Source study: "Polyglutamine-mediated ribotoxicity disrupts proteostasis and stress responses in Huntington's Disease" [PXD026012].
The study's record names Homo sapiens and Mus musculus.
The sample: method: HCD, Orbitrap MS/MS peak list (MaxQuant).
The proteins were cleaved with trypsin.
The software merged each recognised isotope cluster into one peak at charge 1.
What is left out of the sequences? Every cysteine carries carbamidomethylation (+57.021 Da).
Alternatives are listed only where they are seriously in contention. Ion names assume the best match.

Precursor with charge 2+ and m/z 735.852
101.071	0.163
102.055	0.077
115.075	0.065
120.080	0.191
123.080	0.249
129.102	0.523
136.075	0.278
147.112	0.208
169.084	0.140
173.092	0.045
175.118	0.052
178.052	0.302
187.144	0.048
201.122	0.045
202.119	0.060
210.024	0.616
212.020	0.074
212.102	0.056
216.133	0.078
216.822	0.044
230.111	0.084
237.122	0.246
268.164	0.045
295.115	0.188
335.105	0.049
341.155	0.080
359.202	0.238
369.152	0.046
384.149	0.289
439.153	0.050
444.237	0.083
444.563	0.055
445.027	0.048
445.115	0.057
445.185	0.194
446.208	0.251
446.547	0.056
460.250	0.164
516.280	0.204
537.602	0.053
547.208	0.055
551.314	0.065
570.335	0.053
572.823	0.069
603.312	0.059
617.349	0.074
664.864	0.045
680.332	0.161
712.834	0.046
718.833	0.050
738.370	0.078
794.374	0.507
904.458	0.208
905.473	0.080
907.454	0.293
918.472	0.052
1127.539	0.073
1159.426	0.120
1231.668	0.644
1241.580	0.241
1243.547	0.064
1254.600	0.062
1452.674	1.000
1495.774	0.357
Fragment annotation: 175.118 y(1) +R, 359.202 y(3) +PS, 460.250 y(4) +T, 680.332 y(6) +GY, 794.374 y(7) +N, 907.454 y(8) +L, 1127.539 y(10) +GY, 1241.580 y(11) +N, 230.111 b(2) +QT, 212.102 b(2)-H2O, 384.149 b(4)-NH3, 547.208 b(5)-NH3, 101.071 a(1), 202.119 a(2), 136.075 immonium Y
Assignment: QTNGYLNGYTPSR
Match probability: 99%
Molecular formula: C63H95N19O22; Bond coverage: 8 of 12; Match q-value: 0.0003; Source protein: Uridine-cytidine kinase 2 (Uck2, Q99PM9); Location: 237-249; Organism: Mus musculus; Measured neutral mass: 1469.689 Da; Stretches of unproven order: Q1-T2, G4-Y5, G8-Y9, P11-S12